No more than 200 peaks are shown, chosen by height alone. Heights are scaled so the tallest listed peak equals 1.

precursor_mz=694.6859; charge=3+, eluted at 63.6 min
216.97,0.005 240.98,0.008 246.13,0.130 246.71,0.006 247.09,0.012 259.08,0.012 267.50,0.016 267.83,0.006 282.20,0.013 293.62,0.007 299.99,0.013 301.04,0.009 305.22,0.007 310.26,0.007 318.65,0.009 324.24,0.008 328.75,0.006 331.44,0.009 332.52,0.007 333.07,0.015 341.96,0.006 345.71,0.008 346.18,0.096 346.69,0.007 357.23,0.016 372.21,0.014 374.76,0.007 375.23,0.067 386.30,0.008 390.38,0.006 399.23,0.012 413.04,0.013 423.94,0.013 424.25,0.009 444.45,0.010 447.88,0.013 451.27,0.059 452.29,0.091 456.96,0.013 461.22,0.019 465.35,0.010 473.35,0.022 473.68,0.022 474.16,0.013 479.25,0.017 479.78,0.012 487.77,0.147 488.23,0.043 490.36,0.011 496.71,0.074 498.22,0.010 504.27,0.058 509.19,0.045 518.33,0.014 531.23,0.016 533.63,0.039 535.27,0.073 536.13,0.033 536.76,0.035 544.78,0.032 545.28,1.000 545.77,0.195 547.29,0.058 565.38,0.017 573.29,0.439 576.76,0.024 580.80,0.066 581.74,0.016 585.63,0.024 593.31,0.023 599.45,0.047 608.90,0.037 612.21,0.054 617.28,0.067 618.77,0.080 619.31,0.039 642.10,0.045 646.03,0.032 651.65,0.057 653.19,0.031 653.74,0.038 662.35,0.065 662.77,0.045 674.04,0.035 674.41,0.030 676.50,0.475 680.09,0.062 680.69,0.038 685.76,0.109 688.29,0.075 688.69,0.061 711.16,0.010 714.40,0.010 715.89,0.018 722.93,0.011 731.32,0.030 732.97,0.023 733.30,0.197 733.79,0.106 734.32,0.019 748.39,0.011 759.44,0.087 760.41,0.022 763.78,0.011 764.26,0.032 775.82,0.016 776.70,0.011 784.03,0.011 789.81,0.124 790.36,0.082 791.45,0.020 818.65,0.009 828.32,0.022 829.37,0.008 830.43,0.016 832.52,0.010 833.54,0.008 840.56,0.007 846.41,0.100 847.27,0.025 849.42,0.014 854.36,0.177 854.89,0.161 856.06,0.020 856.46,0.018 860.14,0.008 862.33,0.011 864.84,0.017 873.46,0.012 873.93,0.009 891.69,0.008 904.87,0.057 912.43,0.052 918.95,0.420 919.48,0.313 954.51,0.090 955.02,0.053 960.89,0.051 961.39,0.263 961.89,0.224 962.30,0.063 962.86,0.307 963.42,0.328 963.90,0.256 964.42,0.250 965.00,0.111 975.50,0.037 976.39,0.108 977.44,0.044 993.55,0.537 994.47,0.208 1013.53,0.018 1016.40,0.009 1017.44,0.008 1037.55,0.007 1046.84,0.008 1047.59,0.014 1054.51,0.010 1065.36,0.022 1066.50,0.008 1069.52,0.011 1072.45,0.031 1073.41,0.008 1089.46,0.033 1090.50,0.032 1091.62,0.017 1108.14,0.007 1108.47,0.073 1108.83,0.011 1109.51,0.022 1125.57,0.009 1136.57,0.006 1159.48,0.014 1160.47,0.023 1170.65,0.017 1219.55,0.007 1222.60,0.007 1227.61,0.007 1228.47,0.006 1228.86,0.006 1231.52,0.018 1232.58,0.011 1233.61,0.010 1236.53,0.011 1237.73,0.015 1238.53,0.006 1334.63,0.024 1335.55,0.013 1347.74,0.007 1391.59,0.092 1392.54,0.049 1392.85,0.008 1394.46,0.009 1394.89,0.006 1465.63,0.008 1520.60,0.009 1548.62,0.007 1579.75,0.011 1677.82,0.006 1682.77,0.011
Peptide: [TMTpro]-RTEGPEDFSAALEEAR
Estimated probability: 99%
Modifications: a TMTpro tag on the N-terminus; Error: +0.4 ppm; Share of listed intensity explained: 40%; Backbone bonds with an ion: 12 of 15; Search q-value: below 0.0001; Species: Streptomyces formicae; Residues whose order the peaks leave open: R1-E3, P5-E6
Peaks accounted for: 246.13 [y2]; 375.23 [y3]; 504.27 [y4]; 617.28 [y5]; 688.29 [y6]; 759.44 [y7]; 846.41 [y8]; 993.55 [y9]; 1108.47 [y10]; 1334.63 [y12]; 1391.59 [y13]; 346.18 [b3²⁺]; 487.77 [b6²⁺]; 1089.46 [b7]; 618.77 [b8²⁺]; 662.35 [b9²⁺]; 733.30 [b11²⁺]; 789.81 [b12²⁺]; 854.36 [b13²⁺]; 918.95 [b14²⁺]; 954.51 [b15²⁺]; 975.50 [y9-H2O]; 976.39 [y9-NH3]; 674.41 [b3-NH3]; 731.32 [b4-NH3]; 1072.45 [b7-NH3]; 545.28 [b7²⁺ or b2-NH3]; 760.41 [y7 isotope]; 847.27 [y8 isotope]; 977.44 [y9-NH3 isotope]; 994.47 [y9 isotope]; 1073.41 [b7-NH3 isotope]; 1335.55 [y12 isotope]; 1392.54 [y13 isotope]

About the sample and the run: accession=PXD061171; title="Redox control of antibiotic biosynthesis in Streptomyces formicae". This one is from Streptomyces formicae. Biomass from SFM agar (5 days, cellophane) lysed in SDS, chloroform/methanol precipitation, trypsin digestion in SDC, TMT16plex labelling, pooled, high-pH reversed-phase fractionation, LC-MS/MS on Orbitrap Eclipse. Sample conditions: material: whole-cell biomass; medium: SFM agar; time: 5 days growth. Protease used: trypsin. Acquisition details: instrument Orbitrap Eclipse, fragmentation CID. Fragments were measured at unit resolution, so match them within 0.5 m/z.